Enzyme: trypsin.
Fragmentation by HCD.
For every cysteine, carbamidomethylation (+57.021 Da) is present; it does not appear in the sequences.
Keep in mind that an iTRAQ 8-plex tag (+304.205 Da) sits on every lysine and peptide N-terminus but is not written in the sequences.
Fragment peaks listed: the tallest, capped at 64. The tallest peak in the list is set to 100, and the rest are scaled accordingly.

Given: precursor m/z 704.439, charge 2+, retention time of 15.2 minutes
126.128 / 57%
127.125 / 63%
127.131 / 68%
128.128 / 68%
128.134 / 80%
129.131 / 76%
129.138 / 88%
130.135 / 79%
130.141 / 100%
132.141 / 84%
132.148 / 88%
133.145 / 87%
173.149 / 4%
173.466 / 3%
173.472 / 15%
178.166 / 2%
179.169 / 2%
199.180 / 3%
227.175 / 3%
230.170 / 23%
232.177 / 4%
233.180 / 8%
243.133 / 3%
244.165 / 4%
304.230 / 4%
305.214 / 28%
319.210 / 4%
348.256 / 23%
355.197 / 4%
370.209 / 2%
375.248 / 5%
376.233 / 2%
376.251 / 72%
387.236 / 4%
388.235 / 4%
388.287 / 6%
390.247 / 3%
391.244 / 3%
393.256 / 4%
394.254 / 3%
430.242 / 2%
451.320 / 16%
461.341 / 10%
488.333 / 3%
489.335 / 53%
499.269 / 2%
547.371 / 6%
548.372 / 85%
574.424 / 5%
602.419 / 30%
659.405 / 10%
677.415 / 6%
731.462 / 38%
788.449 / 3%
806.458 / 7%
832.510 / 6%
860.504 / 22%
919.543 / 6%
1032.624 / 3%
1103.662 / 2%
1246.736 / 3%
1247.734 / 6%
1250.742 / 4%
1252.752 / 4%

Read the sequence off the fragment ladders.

The precursor, m/z 704.439 with charge state 2+, has neutral mass 1406.863 Da.

y ladder (C-terminus first), start = water + proton (19.018):
y1 451.320: +432.302 = K(+304.21)
y2 548.372: +97.052 = P
y3 677.415: +129.043 = E
y4 806.458: +129.043 = E
y5 919.543: +113.085 = L/I
y6 1032.624: +113.081 = L/I
Subtract the last y ion from the whole peptide (MH+): 375.25 = A with the terminal +304.21

b series, read from the N-terminus, starting from a proton (1.007):
b1 376.251: +375.244 = A with the terminal +304.21
b2 489.335: +113.084 = L/I
b3 602.419: +113.084 = L/I
b4 731.462: +129.043 = E
b5 860.504: +129.042 = E
Difference between MH+ less water and the last b ion: 529.36 = a gap consistent with K(+304.21) + P

Sequence matched: ALLEEPK (theoretical mass 1406.859 Da). Telling L from I takes more than these masses.

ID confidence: 0.99
Annotation: 548.372 y(2) | 376.251 b(1) | 489.335 b(2) | 731.462 b(4) | 602.419 b(3) | 305.214 intact tag | 348.256 a(1) | 860.504 b(5) | 451.320 y(1) | 461.341 a(2) | 659.405 y(3)-H2O | 806.458 y(4) | 677.415 y(3) | 832.510 a(5) | 919.543 y(5) | 574.424 a(3) | 1032.624 y(6) | 788.449 y(4)-H2O